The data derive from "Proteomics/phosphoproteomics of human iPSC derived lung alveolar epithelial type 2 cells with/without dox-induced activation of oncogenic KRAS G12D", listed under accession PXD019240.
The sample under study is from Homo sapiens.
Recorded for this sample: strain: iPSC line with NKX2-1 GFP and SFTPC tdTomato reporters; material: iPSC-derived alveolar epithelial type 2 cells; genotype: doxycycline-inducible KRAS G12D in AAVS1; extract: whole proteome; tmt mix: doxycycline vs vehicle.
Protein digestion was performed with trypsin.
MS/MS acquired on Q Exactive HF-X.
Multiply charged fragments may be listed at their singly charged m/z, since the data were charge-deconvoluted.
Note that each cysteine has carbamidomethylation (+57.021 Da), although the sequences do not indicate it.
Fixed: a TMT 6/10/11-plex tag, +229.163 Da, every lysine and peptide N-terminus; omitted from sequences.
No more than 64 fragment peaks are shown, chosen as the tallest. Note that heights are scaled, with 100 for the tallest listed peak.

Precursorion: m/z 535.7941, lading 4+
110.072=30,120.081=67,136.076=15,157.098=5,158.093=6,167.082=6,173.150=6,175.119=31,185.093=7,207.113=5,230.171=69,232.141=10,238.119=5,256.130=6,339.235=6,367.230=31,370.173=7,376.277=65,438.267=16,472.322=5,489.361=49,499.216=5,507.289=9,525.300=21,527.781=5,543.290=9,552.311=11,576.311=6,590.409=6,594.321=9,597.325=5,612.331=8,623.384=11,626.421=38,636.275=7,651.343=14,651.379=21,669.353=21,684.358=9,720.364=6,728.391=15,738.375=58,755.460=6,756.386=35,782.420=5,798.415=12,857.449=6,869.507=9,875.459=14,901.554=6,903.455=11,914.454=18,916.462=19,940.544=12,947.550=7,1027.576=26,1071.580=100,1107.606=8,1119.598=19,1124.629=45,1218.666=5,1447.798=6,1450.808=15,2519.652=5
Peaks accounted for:
  376.277 y1
  489.361 y2
  626.421 y3
  755.460 y4
  869.507 y5
  940.544 y6
  1027.576 y7
  1124.629 y8
  367.230 b1
  438.267 b2
  525.300 b3
  612.331 b4
  669.353 b5
  756.386 b6
  903.455 b7
  1107.606 y8-NH3
  507.289 b3-H2O
  594.321 b4-H2O
  651.343 b5-H2O
  738.375 b6-H2O
  684.358 b12-H2O^2
  339.235 a1
  728.391 a6
  875.459 a7
  157.098 int PS-CO
  167.082 int PS-H2O
  185.093 int PS
  238.119 int PSA-H2O
  256.130 int PSA
  370.173 int PSAN
  499.216 int PSANE
  636.275 int PSANEH
  110.072 imm H
  120.081 imm F
  230.171 cleaved tag
Call: HASSGSFLPSANEHLK (confidence 99%)
Modified residues: only the fixed ones
Chemical formula: C89[13C]8H152N24[15N]2O28
Backbone bonds with an ion: 15 of 15
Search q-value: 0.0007
Organism: Homo sapiens